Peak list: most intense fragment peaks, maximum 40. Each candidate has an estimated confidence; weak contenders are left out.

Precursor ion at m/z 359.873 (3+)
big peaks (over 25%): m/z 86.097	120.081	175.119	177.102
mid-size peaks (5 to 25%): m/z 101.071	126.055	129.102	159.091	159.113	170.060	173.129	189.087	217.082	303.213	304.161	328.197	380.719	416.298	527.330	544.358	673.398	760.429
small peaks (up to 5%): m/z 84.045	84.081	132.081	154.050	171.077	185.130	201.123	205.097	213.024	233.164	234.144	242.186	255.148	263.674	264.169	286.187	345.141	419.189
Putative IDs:
- GFVTEQIKR | 0.99
Modified residues: none | Chemical formula: C48H80N14O14 | Calculated monoisotopic mass: 1076.5978 Da | Explained intensity: 70% | Bond coverage: 6 of 8 | Protein match: Trigger factor (tig, A0A1I7NGF0) | Measured neutral mass: 1076.597 Da | Residues whose order the peaks leave open: G1-F2, V3-T4
Peak labels: 175.119 [y1+], 303.213 [y2+], 416.298 [y3+], 544.358 [y4+], 673.398 [y5+], 205.097 [b2+], 286.187 [y2-NH3+], 527.330 [y4-NH3+], 264.169 [y4-NH3++], 328.197 [y5-H2O++], 177.102 [a2+], 173.129 [internal-VT-CO], 201.123 [internal-VT], 242.186 [internal-IK], 84.045 [imm. E-H2O], 84.081 [imm. K-NH3], 86.097 [imm. L/I], 101.071 [imm. Q], 120.081 [imm. F]

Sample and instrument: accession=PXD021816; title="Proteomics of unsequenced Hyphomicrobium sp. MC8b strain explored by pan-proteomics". The sample was sourced from Hyphomicrobium sp. MC8b. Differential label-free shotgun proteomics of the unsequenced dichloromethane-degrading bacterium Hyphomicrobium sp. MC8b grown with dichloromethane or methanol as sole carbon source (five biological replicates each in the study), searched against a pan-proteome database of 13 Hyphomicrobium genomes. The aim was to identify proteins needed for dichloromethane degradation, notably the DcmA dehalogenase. Sample details: strain: MC8b; material: cells; medium: mineral minimal medium; time: exponential phase; genome: PRJEB40967. The digestion used trypsin. For these measurements the instrument was Q Exactive HF.